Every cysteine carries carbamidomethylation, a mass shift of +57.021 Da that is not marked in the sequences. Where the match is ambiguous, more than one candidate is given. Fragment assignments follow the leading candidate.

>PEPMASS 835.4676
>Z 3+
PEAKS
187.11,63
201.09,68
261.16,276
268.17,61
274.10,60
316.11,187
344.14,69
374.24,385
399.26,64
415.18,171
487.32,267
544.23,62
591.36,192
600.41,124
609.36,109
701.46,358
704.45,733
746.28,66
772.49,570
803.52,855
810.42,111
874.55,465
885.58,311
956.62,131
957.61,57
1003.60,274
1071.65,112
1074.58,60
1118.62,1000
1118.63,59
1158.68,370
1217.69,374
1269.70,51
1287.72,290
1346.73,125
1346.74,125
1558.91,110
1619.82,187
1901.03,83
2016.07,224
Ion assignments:
- y2+ +NK, 261.16
- y3+ +L, 374.24
- y4+ +I, 487.32
- y5+ +L, 600.41
- y6+ +T, 701.46
- y7+ +A, 772.49
- y8+ +L, 885.58
- y9+ +A, 956.62
- y10+ +D, 1071.65
- y11+ +S, 1158.68
- y12+ +E, 1287.72
- b5+, 591.36
- b6+ +I, 704.45
- b7+ +V, 803.52
- b8+ +A, 874.55
- b9+ +E, 1003.60
- b10+ +D, 1118.62
- b11+ +V, 1217.69
- b11++, 609.36
- b12+ +E, 1346.74
- b15+ +SDA, 1619.82
- b15++, 810.42
- y12-H2O+, 1269.70
- int. AE, 201.09
- int. SDA, 274.10
- int. AED, 316.11
- int. EDV, 344.14
- int. LATL, 399.26
- int. VAED, 415.18
ID: (-17.03)-QRPLLIVAEDVESDALATLILNK - high, 99%
Mods: cyclisation to pyroglutamate on the N-terminus | Formula: C112H190N28O36 | Theoretical neutral mass: 2503.3898 Da | Intensity explained: 90%

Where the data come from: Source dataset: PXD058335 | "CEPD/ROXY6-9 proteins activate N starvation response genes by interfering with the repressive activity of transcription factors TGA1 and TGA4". The sample originates from Arabidopsis thaliana. Conditions of this sample: strain: Col-0; material: root; treatment: biotin 150 µM, 1 h; extract: streptavidin pull-down of biotinylated proteins. The digesting enzyme was trypsin. MS used: Q Exactive HF. Processing: isotope clusters collapsed and converted to charge 1; other peaks left as measured.